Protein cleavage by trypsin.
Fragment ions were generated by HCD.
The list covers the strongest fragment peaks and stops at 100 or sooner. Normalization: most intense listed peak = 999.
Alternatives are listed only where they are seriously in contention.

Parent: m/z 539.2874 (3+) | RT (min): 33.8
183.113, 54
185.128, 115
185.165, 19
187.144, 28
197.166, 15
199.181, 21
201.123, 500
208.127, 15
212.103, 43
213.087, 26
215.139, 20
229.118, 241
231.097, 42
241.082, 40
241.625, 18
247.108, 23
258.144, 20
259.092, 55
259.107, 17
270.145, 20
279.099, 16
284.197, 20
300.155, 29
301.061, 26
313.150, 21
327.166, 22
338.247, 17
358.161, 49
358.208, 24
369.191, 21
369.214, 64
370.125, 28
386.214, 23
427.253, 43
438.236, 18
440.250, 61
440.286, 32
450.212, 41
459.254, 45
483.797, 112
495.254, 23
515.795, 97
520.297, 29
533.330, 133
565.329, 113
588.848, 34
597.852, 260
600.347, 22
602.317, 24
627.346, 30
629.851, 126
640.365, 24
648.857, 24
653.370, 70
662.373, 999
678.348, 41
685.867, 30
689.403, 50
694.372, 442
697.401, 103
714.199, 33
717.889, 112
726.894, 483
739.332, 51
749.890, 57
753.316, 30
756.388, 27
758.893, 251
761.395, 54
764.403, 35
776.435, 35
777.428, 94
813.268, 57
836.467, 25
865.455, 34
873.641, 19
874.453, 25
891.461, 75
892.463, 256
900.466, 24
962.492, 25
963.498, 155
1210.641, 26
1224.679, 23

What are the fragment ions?
y4 at 450.212, y7 +PTL at 761.395, y8^2 +R at 459.254, y9^2 +I at 515.795, y10^2 +V at 565.329, y11^2 +E at 629.851, y12^2 +E at 694.372, y13^2 +E at 758.893, b2 +VE at 229.118, b3 +E at 358.161, y4-CH4SO at 386.214, y6-CH4SO at 600.347, y7-CH4SO at 697.401, y8-NH3 at 900.466, y8-CH4SO^2 at 427.253, y9-CH4SO^2 at 483.797, y10-CH4SO^2 at 533.330, y11-CH4SO^2 at 597.852, y12-CH4SO^2 at 662.373, y13-CH4SO^2 at 726.894, y13-H2O^2 at 749.890, a2 at 201.123, PTLAG internal at 440.250

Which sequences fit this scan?
VEEEVIRPTLAGM[Oxidation]R
Est. probability: 99%

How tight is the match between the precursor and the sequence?
The expected m/z is 539.2873, making the error +0.3 ppm.